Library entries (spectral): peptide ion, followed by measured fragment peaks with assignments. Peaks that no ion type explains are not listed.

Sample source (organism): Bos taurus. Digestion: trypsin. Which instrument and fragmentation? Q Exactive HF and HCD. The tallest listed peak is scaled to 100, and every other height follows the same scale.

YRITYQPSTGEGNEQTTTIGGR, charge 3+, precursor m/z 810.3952
1. 157.097   4 <int(PS-CO)>
2. 175.118   11 <y1+>
3. 185.092   5 <int(PS)>
4. 232.141   9 <y2+>
5. 289.162   51 <y3+>
6. 320.172   5 <b2+>
7. 402.247   18 <y4+>
8. 472.202   6 <int(PSTGE)>
9. 503.294   22 <y5+>
10. 534.307   9 <b4+>
11. 604.341   32 <y6+>
12. 669.369   7 <a5+>
13. 697.369   17 <b5+>
14. 705.389   39 <y7+>
15. 797.426   7 <a6+>
16. 802.884   5 <y16++>
17. 825.426   100 <b6+>
18. 833.448   24 <y8+>
19. 962.484   11 <y9+>
20. 1009.510   8 <b8+>
21. 1076.530   7 <y10+>
22. 1110.555   7 <b9+>
23. 1133.554   17 <y11+>
24. 1167.564   6 <b10+>
25. 1296.620   6 <b11+>
26. 1319.604   8 <y13+>
27. 1353.635   6 <b12+>
28. 1420.657   5 <y14+>
Match confidence: 99%